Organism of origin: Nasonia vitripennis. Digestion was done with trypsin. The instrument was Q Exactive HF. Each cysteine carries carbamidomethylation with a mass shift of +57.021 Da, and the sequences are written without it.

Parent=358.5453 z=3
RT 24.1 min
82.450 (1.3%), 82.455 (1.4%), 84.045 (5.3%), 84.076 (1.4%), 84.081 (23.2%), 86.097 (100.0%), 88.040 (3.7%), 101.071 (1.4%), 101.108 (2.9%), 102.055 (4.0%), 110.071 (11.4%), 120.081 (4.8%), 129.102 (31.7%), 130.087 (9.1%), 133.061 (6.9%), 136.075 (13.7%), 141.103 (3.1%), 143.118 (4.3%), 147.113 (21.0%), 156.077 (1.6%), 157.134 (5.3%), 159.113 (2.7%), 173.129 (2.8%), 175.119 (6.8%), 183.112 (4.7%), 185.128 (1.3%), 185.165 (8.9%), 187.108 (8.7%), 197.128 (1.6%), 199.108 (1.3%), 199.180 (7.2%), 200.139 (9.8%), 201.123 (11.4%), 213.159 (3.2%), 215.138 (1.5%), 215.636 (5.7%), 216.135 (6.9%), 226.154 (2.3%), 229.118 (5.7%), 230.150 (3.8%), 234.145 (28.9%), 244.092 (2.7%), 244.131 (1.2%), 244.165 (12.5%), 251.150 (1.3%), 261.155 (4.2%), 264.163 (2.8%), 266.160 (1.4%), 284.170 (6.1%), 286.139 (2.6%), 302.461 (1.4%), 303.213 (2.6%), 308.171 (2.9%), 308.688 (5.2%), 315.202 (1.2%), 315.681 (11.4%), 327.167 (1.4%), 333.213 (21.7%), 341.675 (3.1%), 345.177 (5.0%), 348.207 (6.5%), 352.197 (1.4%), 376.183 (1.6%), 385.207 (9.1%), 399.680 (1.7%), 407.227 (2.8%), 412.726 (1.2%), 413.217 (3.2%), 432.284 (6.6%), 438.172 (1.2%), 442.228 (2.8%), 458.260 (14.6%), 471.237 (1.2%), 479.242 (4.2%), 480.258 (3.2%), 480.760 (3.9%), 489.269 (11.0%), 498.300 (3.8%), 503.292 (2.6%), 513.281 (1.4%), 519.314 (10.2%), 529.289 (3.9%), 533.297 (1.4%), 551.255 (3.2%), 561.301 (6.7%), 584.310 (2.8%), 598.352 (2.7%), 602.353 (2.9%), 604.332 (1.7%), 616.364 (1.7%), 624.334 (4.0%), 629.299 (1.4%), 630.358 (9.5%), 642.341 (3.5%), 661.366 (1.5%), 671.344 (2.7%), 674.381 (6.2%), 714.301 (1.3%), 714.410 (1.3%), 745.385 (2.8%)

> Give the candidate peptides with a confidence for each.
TKDLPSVVSK (very high)

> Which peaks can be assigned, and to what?
84.081 (imm(K-NH3)), 86.097 (imm(L/I)), 88.040 (imm(D)), 101.108 (imm(K)), 129.102 (y1-H2O), 130.087 (y1-NH3), 147.113 (y1), 216.135 (y2-H2O), 230.150 (b2), 234.145 (y2), 308.688 (y6++), 315.202 (y3-H2O), 327.167 (b3-H2O), 333.213 (y3), 345.177 (b3), 432.284 (y4), 458.260 (b4), 519.314 (y5), 598.352 (y6-H2O), 616.364 (y6), 624.334 (b6-H2O), 642.341 (b6)

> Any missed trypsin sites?
Yes, 1; the enzyme did not cut after K2.

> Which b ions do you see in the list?
b2, b3, b4 and b6.

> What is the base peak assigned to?
m/z 86.097 is labelled imm(L/I), which refers to the immonium ion of leucine or isoleucine.

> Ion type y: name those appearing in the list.
y1, y2, y3, y4, y5 and y6.